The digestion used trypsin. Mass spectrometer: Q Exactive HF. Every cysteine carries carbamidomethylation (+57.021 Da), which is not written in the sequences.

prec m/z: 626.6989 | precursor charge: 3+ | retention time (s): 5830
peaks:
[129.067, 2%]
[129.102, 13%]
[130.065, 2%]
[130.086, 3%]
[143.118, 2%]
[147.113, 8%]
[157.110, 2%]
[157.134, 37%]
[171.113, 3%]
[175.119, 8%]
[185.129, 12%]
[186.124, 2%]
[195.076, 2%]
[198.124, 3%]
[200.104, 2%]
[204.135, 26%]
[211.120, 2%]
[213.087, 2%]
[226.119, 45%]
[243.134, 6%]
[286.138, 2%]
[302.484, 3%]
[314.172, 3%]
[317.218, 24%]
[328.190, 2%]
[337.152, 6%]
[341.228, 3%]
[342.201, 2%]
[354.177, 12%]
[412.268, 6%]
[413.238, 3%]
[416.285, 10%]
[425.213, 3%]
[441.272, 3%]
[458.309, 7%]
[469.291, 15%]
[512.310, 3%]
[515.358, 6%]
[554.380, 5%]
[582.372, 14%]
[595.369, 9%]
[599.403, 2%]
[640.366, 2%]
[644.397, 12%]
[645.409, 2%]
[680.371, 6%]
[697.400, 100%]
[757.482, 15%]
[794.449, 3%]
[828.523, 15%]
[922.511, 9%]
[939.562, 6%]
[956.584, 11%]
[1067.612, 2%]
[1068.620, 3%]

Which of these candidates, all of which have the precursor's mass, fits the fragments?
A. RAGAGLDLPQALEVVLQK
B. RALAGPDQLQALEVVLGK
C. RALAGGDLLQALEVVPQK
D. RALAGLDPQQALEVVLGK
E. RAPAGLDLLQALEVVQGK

D fits best. The b and y ion matches total 2 for A, 13 for B, 4 for C, 16 for D and 3 for E.

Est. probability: 99%
Labelled peaks:
697.400: b7
226.119: PQ internal
157.134: AL-CO internal
204.135: y2
317.218: y3
469.291: b5
828.523: y8
757.482: y7
582.372: b6
129.102: y1-H2O
354.177: PQQ internal
185.129: AL internal
644.397: y6
956.584: y9
416.285: y4
922.511: b9
147.113: y1
939.562: y9-NH3
515.358: y5
243.134: LE internal
412.268: b4
680.371: b7-NH3
554.380: a6
413.238: ALEV internal
425.213: PQQA internal
171.113: GL internal
441.272: LEVV internal
341.228: b3
130.086: y1-NH3
198.124: b4-NH3(2+)
794.449: b8
314.172: ALE internal
342.201: LEV internal
286.138: GLD internal
143.118: GL-CO internal
186.124: y2-H2O
200.104: QA internal
129.067: AG internal
211.120: b2-NH3
1067.612: y10-NH3
328.190: EVV internal
213.087: DP internal